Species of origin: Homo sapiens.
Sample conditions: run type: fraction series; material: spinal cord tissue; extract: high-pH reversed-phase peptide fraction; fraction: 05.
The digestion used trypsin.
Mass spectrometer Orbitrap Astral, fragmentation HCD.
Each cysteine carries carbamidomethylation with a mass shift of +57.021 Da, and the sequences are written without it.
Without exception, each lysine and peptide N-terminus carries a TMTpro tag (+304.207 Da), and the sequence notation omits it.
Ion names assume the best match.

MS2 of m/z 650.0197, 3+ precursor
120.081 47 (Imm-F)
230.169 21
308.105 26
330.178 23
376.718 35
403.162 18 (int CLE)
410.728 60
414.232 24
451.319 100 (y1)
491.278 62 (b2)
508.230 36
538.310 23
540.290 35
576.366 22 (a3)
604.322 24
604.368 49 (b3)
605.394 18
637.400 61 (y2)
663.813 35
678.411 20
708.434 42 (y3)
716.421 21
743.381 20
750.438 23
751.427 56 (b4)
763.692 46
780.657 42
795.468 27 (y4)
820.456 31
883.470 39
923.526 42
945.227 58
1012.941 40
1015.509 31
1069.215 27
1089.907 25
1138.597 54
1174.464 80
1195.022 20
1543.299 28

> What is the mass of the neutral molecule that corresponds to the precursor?
From (m/z − 1.00728) × 3 we get 1947.037 Da.

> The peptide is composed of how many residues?
Peptide length = 11 residues.

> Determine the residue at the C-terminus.
K, lysine.

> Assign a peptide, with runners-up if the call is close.
N(+0.98)ALFCLESAWK
Confidence: strong
Other candidates: none

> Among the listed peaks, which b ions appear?
b2, b3 and b4.

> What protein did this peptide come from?
Alpha-2-macroglobulin (A2M, P01023), residues 1123 to 1133.